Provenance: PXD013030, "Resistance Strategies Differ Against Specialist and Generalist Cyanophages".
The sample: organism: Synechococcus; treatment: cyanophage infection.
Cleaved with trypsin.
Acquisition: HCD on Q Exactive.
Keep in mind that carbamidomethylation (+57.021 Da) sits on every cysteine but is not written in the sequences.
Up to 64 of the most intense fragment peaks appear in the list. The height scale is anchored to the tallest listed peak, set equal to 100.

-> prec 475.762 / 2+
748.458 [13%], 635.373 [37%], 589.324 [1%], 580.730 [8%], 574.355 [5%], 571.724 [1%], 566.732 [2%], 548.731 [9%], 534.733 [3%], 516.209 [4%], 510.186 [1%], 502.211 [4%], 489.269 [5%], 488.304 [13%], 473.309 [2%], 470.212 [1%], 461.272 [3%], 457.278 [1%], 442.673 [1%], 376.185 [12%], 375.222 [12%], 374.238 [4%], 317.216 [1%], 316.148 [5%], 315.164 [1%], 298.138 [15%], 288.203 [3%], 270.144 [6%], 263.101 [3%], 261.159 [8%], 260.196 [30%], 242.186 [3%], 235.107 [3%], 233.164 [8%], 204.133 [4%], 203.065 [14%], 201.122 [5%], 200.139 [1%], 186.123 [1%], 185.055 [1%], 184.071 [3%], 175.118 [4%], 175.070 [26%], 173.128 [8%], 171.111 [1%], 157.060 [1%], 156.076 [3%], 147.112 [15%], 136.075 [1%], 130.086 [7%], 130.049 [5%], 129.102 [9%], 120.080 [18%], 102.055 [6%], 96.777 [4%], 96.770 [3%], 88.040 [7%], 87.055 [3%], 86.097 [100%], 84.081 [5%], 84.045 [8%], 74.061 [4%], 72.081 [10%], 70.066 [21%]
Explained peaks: 147.11 -> y1 +K, 260.20 -> y2 +I, 375.22 -> y3 +D, 488.30 -> y4 +I, 635.37 -> y5 +F, 748.46 -> y6 +L, 203.07 -> b2 +DS, 316.15 -> b3 +L, 129.10 -> y1-H2O, 130.09 -> y1-NH3, 242.19 -> y2-H2O, 185.06 -> b2-H2O, 298.14 -> b3-H2O, 88.04 -> a1, 175.07 -> a2, 173.13 -> internal-SL-CO, 201.12 -> internal-SL, 233.16 -> internal-LF-CO, 261.16 -> internal-LF, 376.19 -> internal-FID, 461.27 -> internal-SLFI, 489.27 -> internal-LFID, 84.08 -> immonium K-NH3, 86.10 -> immonium L/I, 120.08 -> immonium F
Top hit: DSLFIDIK, near certain, 99%
Formula: C44H71N9O14 | Monoisotopic mass: 949.5120 Da | Backbone bonds with an ion: 6 of 7 | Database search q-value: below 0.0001